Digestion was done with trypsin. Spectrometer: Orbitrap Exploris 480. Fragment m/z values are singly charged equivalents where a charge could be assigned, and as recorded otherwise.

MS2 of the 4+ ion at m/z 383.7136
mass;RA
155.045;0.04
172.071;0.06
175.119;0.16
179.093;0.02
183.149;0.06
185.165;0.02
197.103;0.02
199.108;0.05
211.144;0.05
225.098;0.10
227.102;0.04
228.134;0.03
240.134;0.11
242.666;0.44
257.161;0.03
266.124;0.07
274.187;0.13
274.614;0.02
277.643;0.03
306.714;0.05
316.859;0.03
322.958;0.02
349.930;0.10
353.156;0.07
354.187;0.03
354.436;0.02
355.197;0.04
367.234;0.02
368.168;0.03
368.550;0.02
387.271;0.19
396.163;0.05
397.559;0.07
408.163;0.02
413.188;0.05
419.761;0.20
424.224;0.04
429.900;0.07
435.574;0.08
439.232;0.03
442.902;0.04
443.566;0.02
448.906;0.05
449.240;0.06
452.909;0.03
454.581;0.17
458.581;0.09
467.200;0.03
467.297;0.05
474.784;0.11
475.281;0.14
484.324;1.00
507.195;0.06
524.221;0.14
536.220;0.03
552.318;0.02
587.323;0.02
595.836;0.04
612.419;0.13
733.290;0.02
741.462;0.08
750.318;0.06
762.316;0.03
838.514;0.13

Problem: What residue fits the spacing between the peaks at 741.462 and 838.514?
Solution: A residue mass of 97.053, that of proline (P), matches the observed gap of 97.052.

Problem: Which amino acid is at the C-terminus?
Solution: Arginine, R.

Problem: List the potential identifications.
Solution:
* (cam)-LGNSHQPEKPLVR 85%

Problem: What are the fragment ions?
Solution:
y4+ 484.324
y4++ 242.666
y7++ 419.761
y3+ 387.271
y12+++ 454.581
y1+ 175.119
y8-NH3++ 475.281
y5+ 612.419
y2+ 274.187
y7+ 838.514
y8-H2O++ 474.784
SH internal 225.098
y11+++ 435.574
y6+ 741.462
HQ internal 266.124
SHQ internal 353.156
y10+++ 397.559
PL-CO internal 183.149
GN internal 172.071
y4-NH3+ 467.297
GNSH internal 396.163
PL internal 211.144
PE-CO internal 199.108
y5++ 306.714
PEK internal 355.197
y10++ 595.836
PE internal 227.102
y2-NH3+ 257.161
NSHQ internal 467.200
b2+ 228.134
y9++ 552.318
SH-CO internal 197.103
y10-NH3++ 587.323
y9+++ 368.550